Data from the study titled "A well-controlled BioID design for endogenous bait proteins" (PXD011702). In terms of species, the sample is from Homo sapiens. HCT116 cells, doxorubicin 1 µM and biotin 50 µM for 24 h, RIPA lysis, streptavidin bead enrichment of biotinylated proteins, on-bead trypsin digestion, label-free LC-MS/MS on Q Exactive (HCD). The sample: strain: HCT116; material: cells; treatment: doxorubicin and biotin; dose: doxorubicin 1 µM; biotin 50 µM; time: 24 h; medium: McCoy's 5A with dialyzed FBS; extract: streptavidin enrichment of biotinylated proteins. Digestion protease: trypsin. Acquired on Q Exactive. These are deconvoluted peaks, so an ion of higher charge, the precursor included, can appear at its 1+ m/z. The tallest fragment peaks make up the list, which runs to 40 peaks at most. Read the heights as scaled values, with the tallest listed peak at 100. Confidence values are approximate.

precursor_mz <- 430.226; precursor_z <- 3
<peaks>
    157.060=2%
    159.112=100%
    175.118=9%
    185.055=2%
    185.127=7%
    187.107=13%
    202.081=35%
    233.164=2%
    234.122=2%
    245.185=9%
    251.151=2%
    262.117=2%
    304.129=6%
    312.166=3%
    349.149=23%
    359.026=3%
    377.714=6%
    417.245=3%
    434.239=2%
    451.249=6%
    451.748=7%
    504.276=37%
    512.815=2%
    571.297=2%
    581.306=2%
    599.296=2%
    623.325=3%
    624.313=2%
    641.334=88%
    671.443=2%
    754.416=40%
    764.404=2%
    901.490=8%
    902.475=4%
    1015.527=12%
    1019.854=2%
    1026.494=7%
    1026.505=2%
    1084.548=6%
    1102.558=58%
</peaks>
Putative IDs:
* SVSNFLHSLER (confident)
Modifications: none; Monoisotopic mass: 1287.6571 Da; Backbone bonds with an ion: 8 of 10; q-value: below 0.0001; Source protein: Acetyl-CoA carboxylase 1 (ACACA, Q13085); Residues: 647-657; Neutral mass: 1287.656 Da; Cleavage: one end was not made by the enzyme; Residues whose order the peaks leave open: S1-V2, L9-E10
Fragment assignments:
159.112,a2
641.334,y5
1102.558,y9
754.416,y6
504.276,y4
202.081,internal-SN
349.149,internal-SNF
187.107,b2
1015.527,y8
175.118,y1
901.490,y7
377.714,y6^2+
1084.548,y9-18
451.249,y7^2+
417.245,y3
623.325,y5-18
312.166,y5-18^2+
624.313,y5-17
262.117,internal-NF
234.122,internal-NF-28
251.151,internal-LH